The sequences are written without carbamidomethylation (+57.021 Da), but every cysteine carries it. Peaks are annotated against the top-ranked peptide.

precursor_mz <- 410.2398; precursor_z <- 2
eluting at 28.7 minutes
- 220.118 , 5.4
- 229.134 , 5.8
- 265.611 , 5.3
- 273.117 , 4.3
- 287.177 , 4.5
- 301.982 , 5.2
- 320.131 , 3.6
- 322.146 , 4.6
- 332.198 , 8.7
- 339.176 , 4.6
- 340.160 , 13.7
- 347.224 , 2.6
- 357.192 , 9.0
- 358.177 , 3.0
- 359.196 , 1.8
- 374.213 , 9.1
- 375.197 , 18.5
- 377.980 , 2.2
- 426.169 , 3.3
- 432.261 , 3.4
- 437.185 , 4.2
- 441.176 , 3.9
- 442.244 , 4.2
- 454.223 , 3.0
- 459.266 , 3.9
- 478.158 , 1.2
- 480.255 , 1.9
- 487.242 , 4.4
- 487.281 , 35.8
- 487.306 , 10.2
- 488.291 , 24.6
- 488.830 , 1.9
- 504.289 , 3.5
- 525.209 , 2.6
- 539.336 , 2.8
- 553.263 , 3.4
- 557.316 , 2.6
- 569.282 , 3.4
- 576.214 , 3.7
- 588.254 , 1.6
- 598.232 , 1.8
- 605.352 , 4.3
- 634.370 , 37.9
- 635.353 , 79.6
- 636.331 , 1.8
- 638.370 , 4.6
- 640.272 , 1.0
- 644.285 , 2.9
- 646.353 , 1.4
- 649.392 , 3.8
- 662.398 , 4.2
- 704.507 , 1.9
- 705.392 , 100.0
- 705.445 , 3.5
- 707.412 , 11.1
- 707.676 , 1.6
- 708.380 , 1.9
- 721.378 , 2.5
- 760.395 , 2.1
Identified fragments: [(229.134, "y2-17"), (332.198, "b3"), (358.177, "y3-17"), (375.197, "y3"), (488.291, "y4"), (635.353, "y5")]
Peptide: IAFIQ[Deamidated]AR (probable, 85%)
Modified residues: deamidation on Q5; Theoretical neutral mass: 818.4650 Da; Error: +0.0 ppm; Explained intensity: 28%; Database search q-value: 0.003; Source protein: 6,7-dimethyl-8-ribityllumazine synthase 2 (ribH2, P61711); Residues: 13-19; Measured neutral mass: 818.465 Da; Order taken from the database: I1-A2, Q5-R7

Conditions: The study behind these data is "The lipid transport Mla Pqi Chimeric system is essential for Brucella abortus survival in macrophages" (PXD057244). Organism: Brucella abortus. Sample conditions: material: cell lysate; extract: Strep-tag affinity pull-down of MpcA (MagStrep XT beads). The protein sample was treated with trypsin for digestion. These spectra were measured on timsTOF Pro.